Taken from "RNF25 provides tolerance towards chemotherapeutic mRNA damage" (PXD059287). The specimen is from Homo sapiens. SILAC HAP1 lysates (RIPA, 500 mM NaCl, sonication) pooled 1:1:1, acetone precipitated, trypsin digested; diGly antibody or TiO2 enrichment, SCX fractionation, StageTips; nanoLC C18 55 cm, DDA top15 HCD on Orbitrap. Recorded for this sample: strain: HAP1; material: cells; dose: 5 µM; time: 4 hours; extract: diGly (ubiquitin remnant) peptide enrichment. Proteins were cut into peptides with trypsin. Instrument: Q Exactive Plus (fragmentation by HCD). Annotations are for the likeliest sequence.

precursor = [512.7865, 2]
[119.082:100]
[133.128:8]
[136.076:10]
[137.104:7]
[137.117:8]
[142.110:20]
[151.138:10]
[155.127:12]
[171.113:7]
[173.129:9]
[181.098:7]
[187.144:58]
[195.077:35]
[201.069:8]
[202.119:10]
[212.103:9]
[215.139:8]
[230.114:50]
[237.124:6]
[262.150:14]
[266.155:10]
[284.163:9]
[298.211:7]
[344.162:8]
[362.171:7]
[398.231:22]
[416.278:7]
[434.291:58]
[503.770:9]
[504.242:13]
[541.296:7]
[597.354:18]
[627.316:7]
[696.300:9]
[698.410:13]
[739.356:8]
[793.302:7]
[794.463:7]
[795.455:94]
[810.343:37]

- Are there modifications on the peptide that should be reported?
  Reportable modification: yes; a SILAC label on K9.

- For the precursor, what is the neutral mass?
  1023.558 Da, where the mass equals 2 times (m/z − 1.00728).

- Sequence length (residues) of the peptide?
  Peptide length = 9 residues.

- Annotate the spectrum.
  * 151.138 = y1 +K(+4)
* 434.291 = y4 +PSV
* 597.354 = y5 +Y
* 698.410 = y6 +T
* 795.455 = y7 +P
* 398.231 = y7^2
* 230.114 = b2 +TQ
* 133.128 = y1-18
* 416.278 = y4-18
* 212.103 = b2-18
* 202.119 = a2
* 284.163 = internal PSV
* 344.162 = internal PTY-18
* 362.171 = internal PTY
* 136.076 = imm Y

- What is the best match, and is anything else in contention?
  TQPTYPSVK(+4)
Assignment confidence: 99%

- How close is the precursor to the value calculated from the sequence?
  The expected m/z is 512.7842, making the error +4.5 ppm.

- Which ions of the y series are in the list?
  y1, y4, y5, y6 and y7.